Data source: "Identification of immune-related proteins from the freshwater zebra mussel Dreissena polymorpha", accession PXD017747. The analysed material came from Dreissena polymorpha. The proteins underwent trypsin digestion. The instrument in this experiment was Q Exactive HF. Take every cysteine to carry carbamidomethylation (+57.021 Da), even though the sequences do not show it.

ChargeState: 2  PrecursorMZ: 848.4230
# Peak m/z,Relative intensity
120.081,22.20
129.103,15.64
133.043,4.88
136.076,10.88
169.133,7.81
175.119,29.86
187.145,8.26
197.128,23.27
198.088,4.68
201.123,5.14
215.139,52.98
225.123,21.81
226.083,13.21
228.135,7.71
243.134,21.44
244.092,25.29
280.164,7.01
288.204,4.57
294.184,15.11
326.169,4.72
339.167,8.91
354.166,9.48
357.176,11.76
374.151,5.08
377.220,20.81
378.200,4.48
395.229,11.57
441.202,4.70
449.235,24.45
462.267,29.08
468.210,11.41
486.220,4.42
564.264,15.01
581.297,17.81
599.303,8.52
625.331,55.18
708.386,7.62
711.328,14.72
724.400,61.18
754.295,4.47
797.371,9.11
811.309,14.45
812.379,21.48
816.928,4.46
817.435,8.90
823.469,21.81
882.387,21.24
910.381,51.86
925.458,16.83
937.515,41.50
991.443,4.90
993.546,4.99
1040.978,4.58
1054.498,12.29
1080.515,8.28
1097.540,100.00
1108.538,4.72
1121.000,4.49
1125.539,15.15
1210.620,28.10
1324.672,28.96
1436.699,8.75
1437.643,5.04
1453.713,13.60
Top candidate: ELENLCNVVYSSIR [near certain, 99%]
Modified residues: only the fixed ones | Formula: C72H118N20O25S | Precursor mass error: +1.0 ppm | Protein match: Uncharacterized protein (DPMN_037661, A0A9D4MBD4)
Assignments:
m/z 175.119: y(1)
m/z 288.204: y(2)
m/z 462.267: y(4)
m/z 625.331: y(5)
m/z 724.400: y(6)
m/z 823.469: y(7)
m/z 937.515: y(8)
m/z 1097.540: y(9)
m/z 1210.620: y(10)
m/z 1324.672: y(11)
m/z 1453.713: y(12)
m/z 243.134: b(2)
m/z 486.220: b(4)
m/z 599.303: b(5)
m/z 1080.515: y(9)-NH3
m/z 225.123: b(2)-H2O
m/z 354.166: b(3)-H2O
m/z 468.210: b(4)-H2O
m/z 581.297: b(5)-H2O
m/z 215.139: a(2)
m/z 201.123: internal-SI
m/z 226.083: internal-EN-H2O
m/z 228.135: internal-NL
m/z 244.092: internal-EN
m/z 339.167: internal-LEN-H2O
m/z 357.176: internal-LEN
m/z 374.151: internal-CNV
m/z 133.043: imm(C(cam))
m/z 136.076: imm(Y)